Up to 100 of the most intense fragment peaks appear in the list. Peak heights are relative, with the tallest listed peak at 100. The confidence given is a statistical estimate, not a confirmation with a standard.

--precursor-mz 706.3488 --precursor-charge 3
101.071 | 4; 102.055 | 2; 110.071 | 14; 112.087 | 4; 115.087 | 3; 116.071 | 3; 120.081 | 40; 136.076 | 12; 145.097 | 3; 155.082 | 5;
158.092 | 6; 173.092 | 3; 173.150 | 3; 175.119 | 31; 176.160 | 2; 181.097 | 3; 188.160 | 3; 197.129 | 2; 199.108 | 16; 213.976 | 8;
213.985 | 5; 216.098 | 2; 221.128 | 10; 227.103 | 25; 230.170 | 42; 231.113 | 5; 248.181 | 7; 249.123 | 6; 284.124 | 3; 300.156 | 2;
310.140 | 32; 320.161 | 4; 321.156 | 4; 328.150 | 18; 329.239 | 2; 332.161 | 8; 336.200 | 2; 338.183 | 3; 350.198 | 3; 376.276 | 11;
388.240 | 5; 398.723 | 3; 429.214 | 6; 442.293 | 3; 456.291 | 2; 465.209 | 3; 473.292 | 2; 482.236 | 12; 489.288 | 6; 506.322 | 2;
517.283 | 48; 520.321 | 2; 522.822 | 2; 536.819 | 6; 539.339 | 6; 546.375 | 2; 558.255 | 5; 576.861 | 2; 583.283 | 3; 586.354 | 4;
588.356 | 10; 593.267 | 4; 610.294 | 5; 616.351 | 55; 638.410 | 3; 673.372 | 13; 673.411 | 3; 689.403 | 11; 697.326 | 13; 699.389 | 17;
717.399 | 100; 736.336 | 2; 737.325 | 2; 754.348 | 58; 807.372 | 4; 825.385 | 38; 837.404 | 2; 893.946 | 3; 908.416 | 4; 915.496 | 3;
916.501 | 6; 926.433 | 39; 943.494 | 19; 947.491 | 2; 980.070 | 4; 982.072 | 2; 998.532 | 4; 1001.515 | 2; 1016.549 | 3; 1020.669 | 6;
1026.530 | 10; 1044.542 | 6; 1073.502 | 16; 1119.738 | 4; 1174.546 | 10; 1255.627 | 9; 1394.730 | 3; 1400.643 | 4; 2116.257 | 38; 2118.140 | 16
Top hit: [TMT6plex]-GTEVTPETFTAGSQGSYR
Confidence in the match: 99%
Alternative assignments: n/a
Mods: a TMT 6/10/11-plex tag on the N-terminus
Elemental formula: C88[13C]4H142N23[15N]O33
Share of listed intensity explained: 76%
Bond coverage: 14 of 17
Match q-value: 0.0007
Neutral mass: 2116.025 Da
Assigned peaks: Imm-Q 101.07, Imm-E 102.06, Imm-R-NH3 112.09, Imm-F 120.08, Imm-Y 136.08, internal TA-CO 145.10, internal TA-H2O 155.08, y1-NH3+ 158.09, internal TA 173.09, y1+ 175.12, internal TP-H2O 181.10, internal TP 199.11, internal SQ 216.10, internal TF-CO 221.13, internal PE 227.10, whole tag 230.17, internal TF-H2O 231.11, internal TF 249.12, internal TPE-H2O 310.14, internal FTA 320.16, y2-NH3+ 321.16, internal TPE 328.15, y2+ 338.18, b2+ 388.24, y4-NH3+ 465.21, y4+ 482.24, a3+ 489.29, b3+ 517.28, a4+ 588.36, y5-NH3+ 593.27, y5+ 610.29, b4+ 616.35, a5+ 689.40, y6+ 697.33, b5-H2O+ 699.39, b5+ 717.40, y7-H2O+ 736.34, y7-NH3+ 737.33, y7+ 754.35, y8-H2O+ 807.37, y8+ 825.39, y9-H2O+ 908.42, a7+ 915.50, y9+ 926.43, b7+ 943.49, a8+ 1016.55, b8-H2O+ 1026.53, b8+ 1044.54, y10+ 1073.50, y11+ 1174.55, y13+ 1400.64

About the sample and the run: Biological source: Homo sapiens. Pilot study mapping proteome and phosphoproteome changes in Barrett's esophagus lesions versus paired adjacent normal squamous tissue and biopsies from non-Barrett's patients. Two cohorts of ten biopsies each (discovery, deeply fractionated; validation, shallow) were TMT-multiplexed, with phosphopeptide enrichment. Sample details: material: esophageal biopsy; multiplexed: Barrett's esophagus, paired adjacent normal and non-Barrett's control biopsies. Protease: trypsin. The measurements were made on Q Exactive HF-X. Processing: isotope clusters collapsed and converted to charge 1; other peaks left as measured.